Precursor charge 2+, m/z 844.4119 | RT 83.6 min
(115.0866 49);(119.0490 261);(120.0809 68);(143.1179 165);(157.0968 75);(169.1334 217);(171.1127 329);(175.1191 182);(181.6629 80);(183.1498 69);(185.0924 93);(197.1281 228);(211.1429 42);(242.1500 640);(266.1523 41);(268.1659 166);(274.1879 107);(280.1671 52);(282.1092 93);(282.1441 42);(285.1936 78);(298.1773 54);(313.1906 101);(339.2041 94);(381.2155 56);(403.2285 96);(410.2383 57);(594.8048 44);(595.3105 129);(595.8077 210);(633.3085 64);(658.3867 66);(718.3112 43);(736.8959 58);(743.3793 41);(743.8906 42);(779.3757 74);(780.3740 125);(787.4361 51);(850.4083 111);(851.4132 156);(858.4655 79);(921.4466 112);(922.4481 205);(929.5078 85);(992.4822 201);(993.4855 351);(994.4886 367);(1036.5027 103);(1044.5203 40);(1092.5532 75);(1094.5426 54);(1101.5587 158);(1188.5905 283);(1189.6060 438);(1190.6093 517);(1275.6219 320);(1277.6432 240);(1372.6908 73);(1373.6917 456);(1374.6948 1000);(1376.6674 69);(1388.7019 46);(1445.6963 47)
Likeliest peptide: DSPLSSGDAAELEQLR
Certainty: 0.90
Molecular formula: C69H114N20O29; Mass error: +1.9 ppm; Matched intensity: 15%; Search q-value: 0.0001; Protein match: Proteasome-associated ATPase (mpa, P9WQN5); Protein's organism: Mycobacterium tuberculosis
Identified fragments: y_1+ = 175.1191; b_3-H2O+ = 282.1092; y_11++ = 594.8048; y_5+ = 658.3867; y_14++ = 743.3793; y_6+ = 787.4361; y_7+ = 858.4655; y_8+ = 929.5078; y_9+ = 1044.5203; y_10+ = 1101.5587; y_11+ = 1188.5905; y_12+ = 1275.6219; y_13+ = 1388.7019
Apparently also in the isolation window: VAAAPSPVAAAFNDEVR/2 at m/z 842.94, with b_2+ = 171.1127; b_3+ = 242.1500; y_2+ = 274.1879; y_3+ = 403.2285; b_5+ = 410.2383; y_7+ = 850.4083; y_8+ = 921.4466; y_9+ = 992.4822; y_13+ = 1372.6908

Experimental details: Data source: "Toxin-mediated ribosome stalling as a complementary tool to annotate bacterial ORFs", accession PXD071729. The sample derives from Mycobacterium tuberculosis H37Rv. Digestion protease: trypsin. Instrument for these spectra: Orbitrap Eclipse.